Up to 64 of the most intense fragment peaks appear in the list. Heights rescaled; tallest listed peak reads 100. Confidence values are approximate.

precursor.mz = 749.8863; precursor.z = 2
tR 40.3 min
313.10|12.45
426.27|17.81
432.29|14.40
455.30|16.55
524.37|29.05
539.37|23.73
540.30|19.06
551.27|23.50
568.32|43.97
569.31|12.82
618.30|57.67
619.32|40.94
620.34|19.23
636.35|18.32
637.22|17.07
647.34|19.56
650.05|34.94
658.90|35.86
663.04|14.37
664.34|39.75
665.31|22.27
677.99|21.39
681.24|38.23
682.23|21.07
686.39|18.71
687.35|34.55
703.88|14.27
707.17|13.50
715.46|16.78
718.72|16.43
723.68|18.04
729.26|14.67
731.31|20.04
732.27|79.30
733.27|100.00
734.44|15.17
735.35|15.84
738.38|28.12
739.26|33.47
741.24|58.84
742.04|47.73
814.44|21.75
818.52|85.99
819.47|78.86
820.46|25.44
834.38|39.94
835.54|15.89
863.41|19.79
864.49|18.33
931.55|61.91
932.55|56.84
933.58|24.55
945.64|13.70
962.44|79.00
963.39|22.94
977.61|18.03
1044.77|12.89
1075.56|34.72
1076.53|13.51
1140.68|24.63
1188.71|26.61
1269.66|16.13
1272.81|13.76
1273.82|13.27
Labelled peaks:
- a(3), 313.10
- y(4), 432.29
- b(4), 455.30
- b(5)-NH3, 551.27
- b(5), 568.32
- b(5) M+1, 569.31
- y(5), 618.30
- b(6)-NH3, 664.34
- b(6)-NH3 M+1, 665.31
- y(6), 731.31
- precursor-H2O(2+), 741.24
- y(7), 818.52
- b(8)-H2O, 863.41
- y(8), 931.55
- y(9), 1044.77
- y(10)-H2O, 1140.68
- y(11), 1272.81
- y(11) M+1, 1273.82
Suggested sequence: PENNLISIWNNGK 0.99
Molecular formula: C66H103N19O21
Theoretical neutral mass: 1497.7576 Da
Measured neutral mass: 1497.758 Da
Termini: one end was not made by the enzyme

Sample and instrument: Taxonomy: Homo sapiens. The sample: strain: HEK293T; material: cells; treatment: bait: MALAT1-targeting guide RNA; method: CARPID proximity labelling, LC-MS/MS. The proteins were cleaved with trypsin. Fragment masses are of low resolution, good to about 0.5 m/z.